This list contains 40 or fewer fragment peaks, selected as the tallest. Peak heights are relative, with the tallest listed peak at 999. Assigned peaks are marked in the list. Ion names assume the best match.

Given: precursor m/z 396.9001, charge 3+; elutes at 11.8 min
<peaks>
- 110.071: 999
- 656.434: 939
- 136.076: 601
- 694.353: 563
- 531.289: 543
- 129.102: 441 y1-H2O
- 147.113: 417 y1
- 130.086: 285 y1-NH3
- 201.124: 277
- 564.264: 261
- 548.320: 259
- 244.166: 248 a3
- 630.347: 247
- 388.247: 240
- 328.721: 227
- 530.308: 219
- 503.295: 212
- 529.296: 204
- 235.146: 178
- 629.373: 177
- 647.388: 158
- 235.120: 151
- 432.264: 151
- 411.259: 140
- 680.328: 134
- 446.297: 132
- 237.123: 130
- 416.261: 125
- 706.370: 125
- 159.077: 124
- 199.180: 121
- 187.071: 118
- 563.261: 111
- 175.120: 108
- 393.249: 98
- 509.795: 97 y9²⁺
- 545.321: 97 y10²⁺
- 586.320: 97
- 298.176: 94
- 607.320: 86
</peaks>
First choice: VATSDKIVVEK
Est. probability: 90%
Other possibilities: none
Modifications: none
Theoretical neutral mass: 1187.6762 Da
Precursor error: +1.9 ppm
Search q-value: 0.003
Taxon: Cellulophaga lytica
Measured neutral mass: 1187.678 Da
Residues the ladder does not order: T3-E10
Another precursor seems to contribute: HPISIVK (2+, m/z 397.25): 235.120 -> b2, 446.297 -> y4, 548.320 -> b5, 647.388 -> b6, 656.434 -> y6

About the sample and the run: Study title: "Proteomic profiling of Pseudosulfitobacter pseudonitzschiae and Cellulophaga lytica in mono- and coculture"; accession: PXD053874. Species listed for the study: Cellulophaga lytica and Pseudosulfitobacter pseudonitzschiae. Recorded for this sample: material: cells from agar colonies; medium: RMAR agar (1.2% agar). The proteins underwent trypsin digestion. Fragment spectra were generated by HCD and measured on Orbitrap Exploris 480.